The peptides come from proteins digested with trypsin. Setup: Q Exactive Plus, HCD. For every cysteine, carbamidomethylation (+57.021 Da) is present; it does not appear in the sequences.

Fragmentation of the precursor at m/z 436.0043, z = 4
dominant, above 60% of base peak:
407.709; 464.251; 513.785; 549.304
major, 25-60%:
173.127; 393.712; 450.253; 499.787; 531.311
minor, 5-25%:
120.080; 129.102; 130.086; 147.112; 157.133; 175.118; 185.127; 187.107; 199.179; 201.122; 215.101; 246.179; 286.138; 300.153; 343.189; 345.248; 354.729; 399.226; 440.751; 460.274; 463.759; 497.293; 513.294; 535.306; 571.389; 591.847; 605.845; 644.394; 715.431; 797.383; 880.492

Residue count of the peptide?
16 residues long.

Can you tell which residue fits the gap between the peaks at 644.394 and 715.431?
The gap amounts to 71.037; the matching residue is alanine (A) at residue mass 71.037.

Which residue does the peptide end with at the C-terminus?
Lysine, symbol K.

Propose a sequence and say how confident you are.
SRGRVEELVALADVVK (confident, 99%)

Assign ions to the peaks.
129.102 [y1-H2O]; 130.086 [y1-NH3]; 147.112 [y1]; 157.133 [internal AL-CO]; 173.127 [y3 2+]; 185.127 [internal AL]; 187.107 [internal DV-CO]; 215.101 [internal DV]; 246.179 [y2]; 286.138 [internal ADV]; 300.153 [internal LAD]; 343.189 [b6 2+]; 345.248 [y3]; 407.709 [b7 2+]; 460.274 [y4]; 464.251 [b8 2+]; 513.785 [b9 2+]; 531.311 [y5]; 549.304 [b10 2+]; 605.845 [b11 2+]; 644.394 [y6]; 715.431 [y7]; 797.383 [b7-NH3]

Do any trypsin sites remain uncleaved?
The chain stayed uncut after R2 and R4, which makes 2.

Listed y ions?
y1, y2, y3, y4, y5, y6 and y7.

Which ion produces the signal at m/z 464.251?
The m/z 464.251 peak is b8 2+, meaning the first 8 residues (SRGRVEEL), charge 2+.

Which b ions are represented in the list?
b6, b7, b8, b9, b10 and b11.